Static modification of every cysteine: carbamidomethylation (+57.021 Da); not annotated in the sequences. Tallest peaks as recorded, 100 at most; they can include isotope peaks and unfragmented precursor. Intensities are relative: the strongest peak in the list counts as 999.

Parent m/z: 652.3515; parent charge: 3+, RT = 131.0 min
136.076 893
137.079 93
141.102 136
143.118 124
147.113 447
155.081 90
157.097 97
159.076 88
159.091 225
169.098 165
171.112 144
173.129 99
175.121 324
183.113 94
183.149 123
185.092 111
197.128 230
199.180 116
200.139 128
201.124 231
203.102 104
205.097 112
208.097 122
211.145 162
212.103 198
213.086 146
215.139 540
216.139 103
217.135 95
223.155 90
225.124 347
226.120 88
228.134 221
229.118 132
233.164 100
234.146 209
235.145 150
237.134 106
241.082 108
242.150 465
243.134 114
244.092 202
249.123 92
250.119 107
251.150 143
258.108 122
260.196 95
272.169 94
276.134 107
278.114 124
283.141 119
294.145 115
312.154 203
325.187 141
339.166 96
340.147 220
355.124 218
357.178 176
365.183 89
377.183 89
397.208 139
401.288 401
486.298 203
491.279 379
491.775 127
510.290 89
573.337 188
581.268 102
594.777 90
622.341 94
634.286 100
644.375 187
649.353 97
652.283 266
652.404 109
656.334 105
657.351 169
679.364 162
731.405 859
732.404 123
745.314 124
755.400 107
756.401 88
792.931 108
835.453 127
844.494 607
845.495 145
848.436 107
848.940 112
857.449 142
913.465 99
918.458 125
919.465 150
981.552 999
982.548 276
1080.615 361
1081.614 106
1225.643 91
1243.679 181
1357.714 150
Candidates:
- IQENLNYVHLSAGDLLR [99%]
PTMs: none; Elemental formula: C86H139N25O27; Calculated mass: 1954.0272 Da; Share of listed intensity explained: 55%; Observed mass: 1954.033 Da
Fragment matches: Y immonium (136.076) | Y immonium isotope (137.079) | internal SA (159.076) | internal LS-CO (173.129) | y1 (175.121) | internal LS-H2O (183.113) | internal NL-CO (200.139) | internal LS (201.124) | internal HL-CO (223.155) | b2-NH3 (225.124) | internal NL (228.134) | internal DL (229.118) | internal VH (237.134) | b2 (242.150) | internal EN (244.092) | internal NY-CO (250.119) | internal HL (251.150) | internal QE (258.108) | internal NY (278.114) | internal ENL-H2O (339.166) | internal ENL (357.178) | internal NYV (377.183) | y3 (401.288) | y9(2+) (491.279) | y5 (573.337) | y11(2+) (622.341) | y6 (644.375) | b11(2+) (656.334) | y12(2+) (679.364) | y7 (731.405) | y7 isotope (732.404) | y14(2+) (792.931) | y8 (844.494) | y8 isotope (845.495) | y15-H2O(2+) (848.436) | y15-H2O(2+) isotope (848.940) | y15(2+) (857.449) | y9 (981.552) | y9 isotope (982.548) | y10 (1080.615) | y10 isotope (1081.614) | y11 (1243.679) | y12 (1357.714)

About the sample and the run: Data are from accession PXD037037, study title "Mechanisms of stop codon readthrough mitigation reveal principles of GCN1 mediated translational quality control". Species listed for the study: Caenorhabditis elegans and Homo sapiens. Proteolysis was carried out with trypsin. Data were collected with HCD fragmentation on Q Exactive HF.